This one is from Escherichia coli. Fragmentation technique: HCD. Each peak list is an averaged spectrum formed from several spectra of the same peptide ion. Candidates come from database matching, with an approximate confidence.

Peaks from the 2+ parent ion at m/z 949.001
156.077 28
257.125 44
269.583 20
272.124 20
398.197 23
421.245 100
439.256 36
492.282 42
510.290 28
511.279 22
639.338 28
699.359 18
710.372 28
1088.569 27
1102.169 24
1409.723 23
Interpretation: Q(-17.03)ILTAEAVEFLTELVTH - 99%
PTMs: cyclisation to pyroglutamate on Q1; Theoretical neutral mass: 1895.9880 Da; From protein: Malate synthase A (aceB, P08997); Residues whose order the peaks leave open: Q1-T4, E9-L11, T12-V15
Ion assignments: y1 = 156.077, y2 = 257.125, int. AEA = 272.124, b4-H2O = 421.245, b4 = 439.256, b5-H2O = 492.282, b5 = 510.290, b6 = 639.338, y6 = 699.359, b7 = 710.372, y9 = 1088.569